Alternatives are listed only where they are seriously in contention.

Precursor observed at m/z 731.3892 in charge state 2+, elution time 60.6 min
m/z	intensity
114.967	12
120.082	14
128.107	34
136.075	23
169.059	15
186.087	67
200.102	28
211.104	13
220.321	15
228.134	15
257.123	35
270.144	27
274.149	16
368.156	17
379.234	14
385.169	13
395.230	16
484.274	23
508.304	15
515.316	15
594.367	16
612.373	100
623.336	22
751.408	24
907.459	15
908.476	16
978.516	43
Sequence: ANAQVAGVAGDITFK
ID confidence: 0.99
Close rivals: none found
Share of listed intensity explained: 47%
Cleavages seen: 7 of 14
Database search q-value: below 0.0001
From protein: THUMP domain-containing protein (SP_0373, A0A0H2UNG1)
Position in protein: 274-288
What each peak is:
120.082 → imm(F)
169.059 → b2-NH3
186.087 → b2
200.102 → internal AQ
228.134 → internal QV
257.123 → b3
368.156 → b4-NH3
395.230 → y3
508.304 → y4
623.336 → y5
751.408 → y7
978.516 → y10

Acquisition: The biological material was derived from Streptococcus pneumoniae TIGR4. Sample conditions: strain: TIGR4; material: purified 70S ribosome; extract: in-gel trypsin digest, three gel slices. The proteins underwent trypsin digestion. What were the spectra measured on? Q Exactive HF.